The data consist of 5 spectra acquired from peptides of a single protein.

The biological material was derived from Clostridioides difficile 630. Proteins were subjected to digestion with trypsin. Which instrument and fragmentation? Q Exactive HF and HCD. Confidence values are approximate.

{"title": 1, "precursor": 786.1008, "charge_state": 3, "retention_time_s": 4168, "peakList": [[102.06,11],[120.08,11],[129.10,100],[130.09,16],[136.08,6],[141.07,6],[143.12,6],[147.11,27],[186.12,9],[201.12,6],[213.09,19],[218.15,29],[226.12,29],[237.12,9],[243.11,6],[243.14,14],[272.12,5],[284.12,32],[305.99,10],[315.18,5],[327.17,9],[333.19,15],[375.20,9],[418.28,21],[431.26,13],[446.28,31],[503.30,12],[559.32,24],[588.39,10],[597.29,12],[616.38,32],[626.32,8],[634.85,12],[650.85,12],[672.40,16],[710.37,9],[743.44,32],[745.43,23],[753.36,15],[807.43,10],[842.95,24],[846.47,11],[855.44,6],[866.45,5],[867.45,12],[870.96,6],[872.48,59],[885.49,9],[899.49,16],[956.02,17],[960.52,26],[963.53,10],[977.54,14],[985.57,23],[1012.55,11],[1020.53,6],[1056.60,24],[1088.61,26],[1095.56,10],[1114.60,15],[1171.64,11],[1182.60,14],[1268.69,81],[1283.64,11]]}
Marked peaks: E immonium = 102.06 | F immonium = 120.08 | y1-H2O = 129.10 | y1-NH3 = 130.09 | y1 = 147.11 | b2 = 186.12 | y2-NH3 = 201.12 | internal PD = 213.09 | y2 = 218.15 | internal QN = 243.11 | b5-H2O 2+ = 243.14 | internal PDA = 284.12 | b3-H2O = 315.18 | b3 = 333.19 | internal GFIG = 375.20 | a4 = 418.28 | y4 = 431.26 | b4 = 446.28 | b5 = 503.30 | y5 = 559.32 | a6 = 588.39 | internal PDAIEA = 597.29 | b6 = 616.38 | y12 2+ = 634.85 | b12 2+ = 650.85 | y6 = 672.40 | y7 = 743.44 | b7 = 745.43 | b15 2+ = 807.43 | b16 2+ = 842.95 | b8 = 846.47 | y16 2+ = 870.96 | y8 = 872.48 | b17 2+ = 899.49 | y18 2+ = 956.02 | b9 = 960.52 | b18 2+ = 963.53 | y9 = 985.57 | y19 2+ = 1012.55 | y10 = 1056.60 | b10 = 1088.61 | y21 2+ = 1114.60 | y11 = 1171.64 | y12 = 1268.69
Proposed peptide: KGFIGIETNKPDAIEAIQNVAK, 99%

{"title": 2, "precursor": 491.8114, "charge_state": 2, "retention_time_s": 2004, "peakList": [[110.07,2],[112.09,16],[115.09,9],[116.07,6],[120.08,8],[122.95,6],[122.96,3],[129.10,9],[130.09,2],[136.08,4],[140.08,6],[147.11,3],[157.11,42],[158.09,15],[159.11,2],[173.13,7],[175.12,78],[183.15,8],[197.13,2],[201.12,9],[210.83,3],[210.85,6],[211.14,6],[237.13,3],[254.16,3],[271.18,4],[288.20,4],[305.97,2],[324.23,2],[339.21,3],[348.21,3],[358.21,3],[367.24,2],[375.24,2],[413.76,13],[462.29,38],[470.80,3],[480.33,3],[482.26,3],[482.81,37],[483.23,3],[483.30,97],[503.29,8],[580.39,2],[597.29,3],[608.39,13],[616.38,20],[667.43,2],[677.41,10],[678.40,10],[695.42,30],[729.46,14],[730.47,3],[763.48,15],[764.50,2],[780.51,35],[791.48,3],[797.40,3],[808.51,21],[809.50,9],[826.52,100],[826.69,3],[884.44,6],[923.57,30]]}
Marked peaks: R-NH3 immonium = 112.09 | y1-H2O = 157.11 | y1-NH3 = 158.09 | internal SI-CO = 173.13 | y1 = 175.12 | internal PL-CO = 183.15 | internal SI = 201.12 | internal PL = 211.14 | b2-NH3 = 237.13 | b2 = 254.16 | y2-NH3 = 271.18 | y2 = 288.20 | internal PLL = 324.23 | b6-H2O 2+ = 339.21 | b6 2+ = 348.21 | y3-NH3 = 358.21 | b3 = 367.24 | y3 = 375.24 | y7 2+ = 413.76 | b4 = 480.33 | precursor-H2O 2+ = 482.81 | precursor-NH3 2+ = 483.30 | y4 = 503.29 | a5 = 580.39 | b5 = 608.39 | y5 = 616.38 | a6 = 667.43 | b6-H2O = 677.41 | b6-NH3 = 678.40 | b6 = 695.42 | y6 = 729.46 | a7 = 780.51 | b7-NH3 = 791.48 | b7 = 808.51 | y7-NH3 = 809.50 | y7 = 826.52
Proposed peptide: RPLLQSIR, 99%

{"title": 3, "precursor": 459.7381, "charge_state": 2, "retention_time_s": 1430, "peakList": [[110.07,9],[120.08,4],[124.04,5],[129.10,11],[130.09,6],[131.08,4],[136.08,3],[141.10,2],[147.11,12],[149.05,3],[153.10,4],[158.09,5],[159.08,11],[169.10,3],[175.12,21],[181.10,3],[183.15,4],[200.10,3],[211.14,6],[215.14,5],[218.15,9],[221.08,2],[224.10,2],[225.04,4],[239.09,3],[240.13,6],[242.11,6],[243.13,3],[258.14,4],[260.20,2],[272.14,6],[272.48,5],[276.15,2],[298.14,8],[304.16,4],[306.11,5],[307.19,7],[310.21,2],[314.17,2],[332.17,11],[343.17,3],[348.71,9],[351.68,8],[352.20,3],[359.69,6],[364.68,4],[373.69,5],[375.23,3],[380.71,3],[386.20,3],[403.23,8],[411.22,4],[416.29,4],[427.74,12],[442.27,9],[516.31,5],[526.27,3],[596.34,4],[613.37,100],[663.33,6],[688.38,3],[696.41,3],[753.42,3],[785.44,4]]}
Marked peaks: a2 = 131.08 | y1-NH3 = 158.09 | b2 = 159.08 | y1 = 175.12 | internal PL-CO = 183.15 | internal PL = 211.14 | b3-CH4SO = 242.11 | y2 = 304.16 | b3 = 306.11 | y5 2+ = 307.19 | internal PLV = 310.21 | y6-CH4SO 2+ = 348.71 | y6 2+ = 380.71 | y3-NH3 = 386.20 | y3 = 403.23 | precursor-CH4SO 2+ = 427.74 | y4 = 516.31 | y5-NH3 = 596.34 | y5 = 613.37 | y6-CH4SO = 696.41 | y7-CH4SO = 753.42
Proposed peptide: TGM[Oxidation]PLVER, 99%

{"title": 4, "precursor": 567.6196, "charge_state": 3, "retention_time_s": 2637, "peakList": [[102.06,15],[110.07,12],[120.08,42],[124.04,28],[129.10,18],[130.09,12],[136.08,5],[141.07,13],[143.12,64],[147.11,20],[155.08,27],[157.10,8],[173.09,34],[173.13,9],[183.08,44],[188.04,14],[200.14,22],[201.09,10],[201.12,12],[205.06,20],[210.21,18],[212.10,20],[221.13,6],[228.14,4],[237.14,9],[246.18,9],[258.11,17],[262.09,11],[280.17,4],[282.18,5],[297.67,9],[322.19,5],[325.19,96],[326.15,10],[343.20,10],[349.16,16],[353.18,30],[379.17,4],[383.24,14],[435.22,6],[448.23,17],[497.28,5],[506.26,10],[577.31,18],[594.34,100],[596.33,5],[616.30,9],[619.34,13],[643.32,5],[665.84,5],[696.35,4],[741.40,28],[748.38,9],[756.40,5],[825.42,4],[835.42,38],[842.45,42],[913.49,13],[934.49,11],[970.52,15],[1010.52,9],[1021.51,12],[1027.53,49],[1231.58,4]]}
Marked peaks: a1 = 102.06 | H immonium = 110.07 | F immonium = 120.08 | y1-H2O = 129.10 | y1-NH3 = 130.09 | y1 = 147.11 | internal VG = 157.10 | a2 = 173.09 | b2-H2O = 183.08 | b2 = 201.09 | internal GM[Oxidation] = 205.06 | internal PN = 212.10 | internal HV = 237.14 | y2 = 246.18 | b3 = 258.11 | internal GM[Oxidation]G = 262.09 | y5 2+ = 297.67 | internal PNH = 349.16 | b4-H2O = 353.18 | y3 = 383.24 | internal PNHV = 448.23 | y4 = 497.28 | y5-NH3 = 577.31 | y5 = 594.34 | y12 2+ = 616.30 | y13 2+ = 665.84 | y6 = 741.40 | y7-NH3 = 825.42 | y7 = 842.45 | y8 = 913.49 | y9 = 970.52 | y10-NH3 = 1010.52 | y10 = 1027.53 | y12 = 1231.58
Proposed peptide: EAGIVGM[Oxidation]GGATFPNHVK, 99%

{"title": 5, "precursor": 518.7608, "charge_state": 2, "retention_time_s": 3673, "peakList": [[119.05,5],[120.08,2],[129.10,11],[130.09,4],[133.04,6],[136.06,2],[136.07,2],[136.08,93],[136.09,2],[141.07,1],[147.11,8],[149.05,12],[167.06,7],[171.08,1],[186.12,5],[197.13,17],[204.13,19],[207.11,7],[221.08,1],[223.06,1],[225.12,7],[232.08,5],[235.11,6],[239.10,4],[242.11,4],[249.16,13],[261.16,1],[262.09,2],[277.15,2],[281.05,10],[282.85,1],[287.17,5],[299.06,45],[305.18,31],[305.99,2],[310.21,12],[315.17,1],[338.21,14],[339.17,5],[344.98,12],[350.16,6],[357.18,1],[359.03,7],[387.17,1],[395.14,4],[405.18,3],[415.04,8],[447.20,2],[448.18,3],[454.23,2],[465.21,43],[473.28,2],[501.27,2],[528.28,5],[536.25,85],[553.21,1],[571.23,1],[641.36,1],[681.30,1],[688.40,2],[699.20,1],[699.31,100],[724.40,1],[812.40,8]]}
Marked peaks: y1-H2O = 129.10 | y1-NH3 = 130.09 | C(cam) immonium = 133.04 | Y immonium = 136.08 | y1 = 147.11 | y2-H2O = 186.12 | a2 = 197.13 | y2 = 204.13 | b2-H2O = 207.11 | b2 = 225.12 | internal AC[Carbamidomethyl] = 232.08 | internal YA = 235.11 | internal IY-CO = 249.16 | internal C[Carbamidomethyl]T = 262.09 | internal IY = 277.15 | y3-H2O = 287.17 | y3 = 305.18 | a3 = 310.21 | b3 = 338.21 | y6 2+ = 350.16 | internal YAC[Carbamidomethyl] = 395.14 | y4-H2O = 447.20 | y4-NH3 = 448.18 | y4 = 465.21 | a4 = 473.28 | b4 = 501.27 | y5 = 536.25 | y6-H2O = 681.30 | y6 = 699.31 | y7 = 812.40
Proposed peptide: [Gln->pyro-Glu]-QLIYAC[Carbamidomethyl]TGK, 99%

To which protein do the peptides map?
Ion-translocating oxidoreductase complex subunit C (rnfC, Q18AZ5).

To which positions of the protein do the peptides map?
EAGIVGMGGATFPNHVK (130-146), KGFIGIETNKPDAIEAIQNVAK (198-219), QLIYACTGK (240-248), TGMPLVER (278-285), RPLLQSIR (421-428).

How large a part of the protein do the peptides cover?
64 of 445 residues covered (14%).